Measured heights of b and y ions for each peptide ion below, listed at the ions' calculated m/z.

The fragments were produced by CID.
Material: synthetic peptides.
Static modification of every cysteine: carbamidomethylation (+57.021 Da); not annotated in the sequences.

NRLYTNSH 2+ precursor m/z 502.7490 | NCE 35
<peaks>
1. 156.077 | 27% [y(1)]
2. 243.109 | 20% [y(2)]
3. 271.151 | 8% [b(2)]
4. 274.153 | 1% [b(4)^2]
5. 311.135 | 1% [y(5)^2]
6. 324.677 | 1% [b(5)^2]
7. 357.152 | 7% [y(3)]
8. 381.698 | 1% [b(6)^2]
9. 384.235 | 10% [b(3)]
10. 425.214 | 18% [b(7)^2]
11. 458.199 | 24% [y(4)]
12. 547.299 | 23% [b(4)]
13. 621.263 | 8% [y(5)]
14. 648.346 | 12% [b(5)]
15. 734.347 | 12% [y(6)]
16. 762.389 | 41% [b(6)]
17. 849.421 | 100% [b(7)]
18. 890.448 | 1% [y(7)]
</peaks>

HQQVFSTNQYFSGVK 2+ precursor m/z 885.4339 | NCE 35
<peaks>
1. 266.125 | 12% [b(2)]
2. 303.203 | 3% [y(3)]
3. 390.235 | 13% [y(4)]
4. 394.183 | 10% [b(3)]
5. 471.725 | 1% [b(8)^2]
6. 471.738 | 1% [y(8)^2]
7. 493.252 | 31% [b(4)]
8. 522.261 | 1% [y(9)^2]
9. 535.754 | 2% [b(9)^2]
10. 537.303 | 18% [y(5)]
11. 617.286 | 5% [b(10)^2]
12. 639.312 | 3% [y(11)^2]
13. 640.320 | 31% [b(5)]
14. 700.366 | 19% [y(6)]
15. 727.352 | 8% [b(6)]
16. 734.336 | 9% [b(12)^2]
17. 752.875 | 2% [y(13)^2]
18. 762.847 | 4% [b(13)^2]
19. 812.381 | 8% [b(14)^2]
20. 816.904 | 23% [y(14)^2]
21. 828.400 | 16% [b(7)]
22. 828.425 | 16% [y(7)]
23. 942.443 | 28% [b(8)]
24. 942.468 | 28% [y(8)]
25. 1043.516 | 31% [y(9)]
26. 1070.501 | 14% [b(9)]
27. 1130.548 | 85% [y(10)]
28. 1233.565 | 16% [b(10)]
29. 1277.616 | 100% [y(11)]
30. 1376.684 | 52% [y(12)]
31. 1380.633 | 15% [b(11)]
32. 1467.665 | 7% [b(12)]
33. 1504.743 | 83% [y(13)]
34. 1524.687 | 4% [b(13)]
35. 1623.755 | 12% [b(14)]
36. 1632.802 | 5% [y(14)]
</peaks>

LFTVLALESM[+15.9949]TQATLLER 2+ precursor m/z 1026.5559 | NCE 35
<peaks>
1. 304.162 | 11% [y(2)]
2. 362.207 | 1% [b(3)]
3. 417.246 | 42% [y(3)]
4. 461.276 | 6% [b(4)]
5. 530.330 | 45% [y(4)]
6. 574.360 | 6% [b(5)]
7. 583.298 | 5% [y(10)^2]
8. 631.377 | 54% [y(5)]
9. 645.397 | 14% [b(6)]
10. 702.414 | 63% [y(6)]
11. 704.361 | 11% [y(12)^2]
12. 758.481 | 21% [b(7)]
13. 796.422 | 10% [y(14)^2]
14. 830.473 | 31% [y(7)]
15. 845.956 | 12% [y(15)^2]
16. 887.524 | 36% [b(8)]
17. 896.480 | 28% [y(16)^2]
18. 931.521 | 100% [y(8)]
19. 970.014 | 16% [y(17)^2]
20. 974.556 | 26% [b(9)]
21. 1078.556 | 29% [y(9)]
22. 1121.591 | 17% [b(10)]
23. 1165.588 | 77% [y(10)]
24. 1222.639 | 14% [b(11)]
25. 1294.631 | 47% [y(11)]
26. 1350.697 | 32% [b(12)]
27. 1407.715 | 33% [y(12)]
28. 1421.734 | 38% [b(13)]
29. 1478.752 | 19% [y(13)]
30. 1522.782 | 23% [b(14)]
31. 1591.836 | 6% [y(14)]
32. 1635.866 | 25% [b(15)]
33. 1748.950 | 23% [b(16)]
34. 1791.952 | 1% [y(16)]
35. 1877.993 | 20% [b(17)]
</peaks>

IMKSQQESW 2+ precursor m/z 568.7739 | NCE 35
<peaks>
1. 205.097 | 32% [y(1)]
2. 245.132 | 21% [b(2)]
3. 292.129 | 35% [y(2)]
4. 358.692 | 1% [b(6)^2]
5. 373.227 | 10% [b(3)]
6. 421.172 | 11% [y(3)]
7. 423.213 | 3% [b(7)^2]
8. 446.712 | 1% [y(7)^2]
9. 460.259 | 8% [b(4)]
10. 466.729 | 17% [b(8)^2]
11. 512.232 | 6% [y(8)^2]
12. 549.230 | 21% [y(4)]
13. 588.317 | 20% [b(5)]
14. 677.289 | 6% [y(5)]
15. 716.376 | 32% [b(6)]
16. 764.321 | 36% [y(6)]
17. 845.419 | 45% [b(7)]
18. 892.416 | 100% [y(7)]
19. 932.451 | 67% [b(8)]
20. 1023.456 | 12% [y(8)]
</peaks>

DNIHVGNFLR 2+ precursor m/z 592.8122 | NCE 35
<peaks>
1. 175.119 | 1% [y(1)]
2. 230.077 | 12% [b(2)]
3. 288.203 | 2% [y(2)]
4. 290.148 | 1% [b(5)^2]
5. 303.672 | 1% [y(5)^2]
6. 343.161 | 3% [b(3)]
7. 353.206 | 1% [y(6)^2]
8. 375.680 | 1% [b(7)^2]
9. 421.735 | 55% [y(7)^2]
10. 435.271 | 8% [y(3)]
11. 449.214 | 1% [b(8)^2]
12. 478.277 | 19% [y(8)^2]
13. 480.220 | 37% [b(4)]
14. 505.756 | 1% [b(9)^2]
15. 535.299 | 29% [y(9)^2]
16. 549.314 | 6% [y(4)]
17. 579.289 | 40% [b(5)]
18. 606.336 | 100% [y(5)]
19. 636.310 | 3% [b(6)]
20. 705.404 | 66% [y(6)]
21. 750.353 | 2% [b(7)]
22. 842.463 | 52% [y(7)]
23. 897.421 | 3% [b(8)]
24. 955.547 | 3% [y(8)]
25. 1010.505 | 6% [b(9)]
26. 1069.590 | 1% [y(9)]
</peaks>

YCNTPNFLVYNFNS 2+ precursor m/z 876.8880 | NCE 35
<peaks>
1. 324.101 | 3% [b(2)]
2. 367.161 | 4% [y(3)]
3. 438.144 | 1% [b(3)]
4. 481.204 | 9% [y(4)]
5. 539.192 | 21% [b(4)]
6. 636.245 | 1% [b(5)]
7. 644.267 | 75% [y(5)]
8. 743.336 | 31% [y(6)]
9. 750.288 | 6% [b(6)]
10. 856.420 | 28% [y(7)]
11. 897.356 | 10% [b(7)]
12. 1003.488 | 6% [y(8)]
13. 1010.440 | 29% [b(8)]
14. 1109.508 | 100% [b(9)]
15. 1117.531 | 1% [y(9)]
16. 1214.584 | 30% [y(10)]
17. 1272.572 | 25% [b(10)]
18. 1315.632 | 2% [y(11)]
19. 1386.615 | 9% [b(11)]
20. 1429.675 | 3% [y(12)]
21. 1533.683 | 9% [b(12)]
</peaks>

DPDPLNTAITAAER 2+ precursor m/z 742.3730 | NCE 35
<peaks>
1. 213.087 | 3% [b(2)]
2. 304.162 | 4% [y(2)]
3. 328.114 | 24% [b(3)]
4. 366.206 | 1% [y(7)^2]
5. 375.199 | 10% [y(3)]
6. 425.167 | 4% [b(4)]
7. 446.236 | 16% [y(4)]
8. 530.293 | 2% [y(10)^2]
9. 538.251 | 14% [b(5)]
10. 547.283 | 60% [y(5)]
11. 578.820 | 100% [y(11)^2]
12. 636.333 | 31% [y(12)^2]
13. 652.294 | 17% [b(6)]
14. 660.367 | 49% [y(6)]
15. 684.859 | 21% [y(13)^2]
16. 731.405 | 29% [y(7)]
17. 753.341 | 9% [b(7)]
18. 824.378 | 14% [b(8)]
19. 832.452 | 59% [y(8)]
20. 937.463 | 19% [b(9)]
21. 946.495 | 74% [y(9)]
22. 1038.510 | 6% [b(10)]
23. 1059.579 | 15% [y(10)]
24. 1109.547 | 5% [b(11)]
25. 1156.632 | 76% [y(11)]
26. 1180.584 | 4% [b(12)]
27. 1271.659 | 9% [y(12)]
28. 1309.627 | 4% [b(13)]
</peaks>